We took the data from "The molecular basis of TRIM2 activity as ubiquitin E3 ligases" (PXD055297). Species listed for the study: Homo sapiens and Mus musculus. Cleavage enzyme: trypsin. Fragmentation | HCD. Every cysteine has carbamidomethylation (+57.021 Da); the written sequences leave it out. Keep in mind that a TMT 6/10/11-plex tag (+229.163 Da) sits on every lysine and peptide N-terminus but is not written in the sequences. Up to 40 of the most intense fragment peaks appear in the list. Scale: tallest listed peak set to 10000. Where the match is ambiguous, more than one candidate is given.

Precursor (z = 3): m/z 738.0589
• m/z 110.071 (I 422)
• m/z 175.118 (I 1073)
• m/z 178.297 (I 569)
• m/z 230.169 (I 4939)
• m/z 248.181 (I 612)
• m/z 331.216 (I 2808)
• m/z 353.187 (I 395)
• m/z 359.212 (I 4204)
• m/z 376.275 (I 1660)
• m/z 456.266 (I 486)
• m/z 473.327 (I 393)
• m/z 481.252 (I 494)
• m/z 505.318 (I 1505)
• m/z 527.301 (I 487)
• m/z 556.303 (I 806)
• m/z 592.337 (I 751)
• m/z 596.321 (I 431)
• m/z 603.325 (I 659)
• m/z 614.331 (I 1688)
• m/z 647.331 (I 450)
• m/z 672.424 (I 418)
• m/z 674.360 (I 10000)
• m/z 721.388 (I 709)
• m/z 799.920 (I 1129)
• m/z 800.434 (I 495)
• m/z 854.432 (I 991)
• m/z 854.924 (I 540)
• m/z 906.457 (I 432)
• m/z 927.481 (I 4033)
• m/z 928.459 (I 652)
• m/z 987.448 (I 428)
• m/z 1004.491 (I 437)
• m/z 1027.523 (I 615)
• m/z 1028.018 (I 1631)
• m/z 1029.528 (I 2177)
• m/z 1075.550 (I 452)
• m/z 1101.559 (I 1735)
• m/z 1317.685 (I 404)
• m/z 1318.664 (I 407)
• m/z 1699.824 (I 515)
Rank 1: EPASPPFRPGPETDEK
Confidence in the match: firm
PTMs: only the fixed ones
Calculated monoisotopic mass: 2211.1577 Da
Precursor error: -1.3 ppm
Backbone bonds with an ion: 8 of 15
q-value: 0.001
Taxon: Mus musculus
Order not fixed by the main ion series: P5-R8, P9-E12, T13-D14
Marked peaks: 230.169 is intact tag, 359.212 is b1, 927.481 is y15^2, 331.216 is a1, 1101.559 is y8, 614.331 is b4, 376.275 is y1, 505.318 is y2, 799.920 is y12^2, 854.432 is b14^2, 556.303 is b8^2, 721.388 is y4, 603.325 is y3-NH3, 527.301 is b3, 456.266 is b2, 596.321 is b4-H2O